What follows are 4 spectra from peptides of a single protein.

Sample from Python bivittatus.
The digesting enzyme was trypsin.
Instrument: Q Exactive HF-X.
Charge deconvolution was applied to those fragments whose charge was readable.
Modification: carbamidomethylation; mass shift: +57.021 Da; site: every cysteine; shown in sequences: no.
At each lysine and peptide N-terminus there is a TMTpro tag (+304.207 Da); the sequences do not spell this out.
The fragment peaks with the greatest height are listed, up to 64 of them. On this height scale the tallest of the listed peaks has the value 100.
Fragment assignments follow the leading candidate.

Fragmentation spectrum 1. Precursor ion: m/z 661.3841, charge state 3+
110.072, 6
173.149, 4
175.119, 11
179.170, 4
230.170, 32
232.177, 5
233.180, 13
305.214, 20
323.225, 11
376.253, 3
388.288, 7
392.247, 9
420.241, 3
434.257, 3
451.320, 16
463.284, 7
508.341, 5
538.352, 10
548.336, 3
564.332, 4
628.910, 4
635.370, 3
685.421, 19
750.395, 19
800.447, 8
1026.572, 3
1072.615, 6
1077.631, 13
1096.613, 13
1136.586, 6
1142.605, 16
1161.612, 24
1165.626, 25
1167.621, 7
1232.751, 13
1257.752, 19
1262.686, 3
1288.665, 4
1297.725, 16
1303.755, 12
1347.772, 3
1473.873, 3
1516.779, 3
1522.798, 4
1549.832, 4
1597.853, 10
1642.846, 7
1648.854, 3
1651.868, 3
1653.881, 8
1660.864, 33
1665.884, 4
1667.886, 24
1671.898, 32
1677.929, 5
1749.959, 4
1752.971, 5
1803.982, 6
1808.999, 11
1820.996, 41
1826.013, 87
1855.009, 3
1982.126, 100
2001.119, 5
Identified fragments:
m/z 451.32: y1
m/z 538.35: y2
m/z 685.42: y3
m/z 800.45: y4
m/z 1232.75: y5
m/z 1347.77: y6
m/z 392.25: b1
m/z 463.28: b2
m/z 564.33: b3
m/z 635.37: b4
m/z 750.40: b5
m/z 1297.73: b7
m/z 1982.13: precursor
m/z 305.21: cleaved tag
Sequences that fit:
- SATADKDFSK | 0.99

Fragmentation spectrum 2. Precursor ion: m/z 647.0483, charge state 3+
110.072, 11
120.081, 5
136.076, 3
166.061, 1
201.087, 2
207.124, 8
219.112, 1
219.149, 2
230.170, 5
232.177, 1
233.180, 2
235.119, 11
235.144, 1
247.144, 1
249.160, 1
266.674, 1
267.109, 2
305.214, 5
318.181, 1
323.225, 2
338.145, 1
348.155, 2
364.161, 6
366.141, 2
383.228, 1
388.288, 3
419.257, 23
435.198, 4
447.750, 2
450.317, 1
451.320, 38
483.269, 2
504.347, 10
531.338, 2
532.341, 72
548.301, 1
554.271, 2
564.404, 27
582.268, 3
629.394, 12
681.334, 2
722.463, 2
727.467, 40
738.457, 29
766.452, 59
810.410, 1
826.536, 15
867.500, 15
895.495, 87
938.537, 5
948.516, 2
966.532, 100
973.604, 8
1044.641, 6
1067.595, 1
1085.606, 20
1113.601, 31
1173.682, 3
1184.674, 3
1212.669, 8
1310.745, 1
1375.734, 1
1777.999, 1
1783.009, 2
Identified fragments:
m/z 451.32: y1
m/z 564.40: y2
m/z 727.47: y3
m/z 826.54: y4
m/z 973.60: y5
m/z 1044.64: y6
m/z 1173.68: y7
m/z 1310.75: y8
m/z 419.26: b1
m/z 532.34: b2
m/z 629.39: b3
m/z 766.45: b4
m/z 895.50: b5
m/z 966.53: b6
m/z 1113.60: b7
m/z 1212.67: b8
m/z 1375.73: b9
m/z 948.52: b6-H2O
m/z 548.30: b7-H2O²⁺
m/z 504.35: a2
m/z 738.46: a4
m/z 867.50: a5
m/z 938.54: a6
m/z 1085.61: a7
m/z 1184.67: a8
m/z 201.09: EA internal
m/z 207.12: PH-CO internal
m/z 219.11: AF internal
m/z 219.15: FV-CO internal
m/z 235.12: PH internal
m/z 247.14: FV internal
m/z 267.11: HE internal
m/z 318.18: AFV internal
m/z 338.15: HEA internal
m/z 348.16: EAF internal
m/z 364.16: PHE internal
m/z 435.20: PHEA internal
m/z 582.27: PHEAF internal
m/z 681.33: PHEAFV internal
m/z 110.07: imm. H
m/z 120.08: imm. F
m/z 136.08: imm. Y
m/z 305.21: cleaved tag
Sequences that fit:
- NIPHEAFVYLK | 0.99

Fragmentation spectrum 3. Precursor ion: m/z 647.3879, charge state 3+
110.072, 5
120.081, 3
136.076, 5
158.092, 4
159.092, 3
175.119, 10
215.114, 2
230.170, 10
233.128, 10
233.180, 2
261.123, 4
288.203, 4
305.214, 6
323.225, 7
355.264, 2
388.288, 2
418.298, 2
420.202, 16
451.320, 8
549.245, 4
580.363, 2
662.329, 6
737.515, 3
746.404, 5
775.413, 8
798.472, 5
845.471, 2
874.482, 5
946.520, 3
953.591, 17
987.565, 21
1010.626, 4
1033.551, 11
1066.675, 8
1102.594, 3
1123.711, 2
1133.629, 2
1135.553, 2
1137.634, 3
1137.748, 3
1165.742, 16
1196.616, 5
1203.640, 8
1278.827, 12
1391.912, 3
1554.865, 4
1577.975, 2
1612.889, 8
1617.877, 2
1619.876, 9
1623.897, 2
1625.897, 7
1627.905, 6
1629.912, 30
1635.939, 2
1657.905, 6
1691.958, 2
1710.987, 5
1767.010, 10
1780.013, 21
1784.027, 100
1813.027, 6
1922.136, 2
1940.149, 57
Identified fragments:
m/z 175.12: y1
m/z 420.20: y4
m/z 549.25: y5
m/z 662.33: y6
m/z 775.41: y7
m/z 874.48: y8
m/z 987.57: y9
m/z 1102.59: y10
m/z 1203.64: y11
m/z 737.52: b1
m/z 953.59: b3
m/z 1066.68: b4
m/z 1165.74: b5
m/z 1278.83: b6
m/z 1391.91: b7
m/z 1577.98: b9
m/z 158.09: y1-NH3
m/z 215.11: y2-NH3
m/z 1137.75: a5
m/z 1940.15: precursor
m/z 305.21: cleaved tag
Sequences that fit:
- KTDLVIIEGMGR | 0.99

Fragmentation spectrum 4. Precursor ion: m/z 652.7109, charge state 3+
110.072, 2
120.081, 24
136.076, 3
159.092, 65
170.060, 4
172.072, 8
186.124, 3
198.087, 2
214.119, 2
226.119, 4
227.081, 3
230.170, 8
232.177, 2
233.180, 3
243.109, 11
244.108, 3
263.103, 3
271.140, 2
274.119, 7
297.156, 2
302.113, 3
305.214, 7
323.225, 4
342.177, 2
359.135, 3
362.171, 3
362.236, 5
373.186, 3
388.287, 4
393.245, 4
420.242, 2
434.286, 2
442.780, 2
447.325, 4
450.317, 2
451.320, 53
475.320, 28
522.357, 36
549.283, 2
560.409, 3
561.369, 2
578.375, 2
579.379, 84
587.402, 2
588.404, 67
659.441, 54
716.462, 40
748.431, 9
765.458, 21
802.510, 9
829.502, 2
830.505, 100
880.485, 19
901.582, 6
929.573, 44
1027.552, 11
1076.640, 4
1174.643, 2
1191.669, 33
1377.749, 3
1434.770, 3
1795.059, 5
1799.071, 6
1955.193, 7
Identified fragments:
m/z 451.32: y1
m/z 522.36: y2
m/z 579.38: y3
m/z 765.46: y4
m/z 880.49: y5
m/z 1027.55: y6
m/z 362.24: b1
m/z 475.32: b2
m/z 588.40: b3
m/z 659.44: b4
m/z 716.46: b5
m/z 830.51: b6
m/z 929.57: b7
m/z 1076.64: b8
m/z 1191.67: b9
m/z 1377.75: b10
m/z 1434.77: b11
m/z 561.37: y3-H2O
m/z 748.43: y4-NH3
m/z 1174.64: b9-NH3
m/z 447.33: a2
m/z 560.41: a3
m/z 802.51: a6
m/z 901.58: a7
m/z 172.07: GN internal
m/z 186.12: NV-CO internal
m/z 214.12: NV internal
m/z 243.11: AGN internal
m/z 244.11: WG internal
m/z 263.10: FD internal
m/z 271.14: GNV internal
m/z 274.12: DW-CO internal
m/z 302.11: DW internal
m/z 342.18: AGNV internal
m/z 359.14: DWG internal
m/z 362.17: VFD internal
m/z 120.08: imm. F
m/z 159.09: imm. W
m/z 305.21: cleaved tag
Sequences that fit:
- GLLAGNVFDWGAK | 0.99

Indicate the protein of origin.
4'-phosphopantetheine phosphatase (PANK4, A0A9F2KVL7).

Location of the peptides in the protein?
NIPHEAFVYLK (156-166), SATADKDFSK (274-283), GLLAGNVFDWGAK (555-567), KTDLVIIEGMGR (712-723).

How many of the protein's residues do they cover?
46 of 770 residues covered (6%).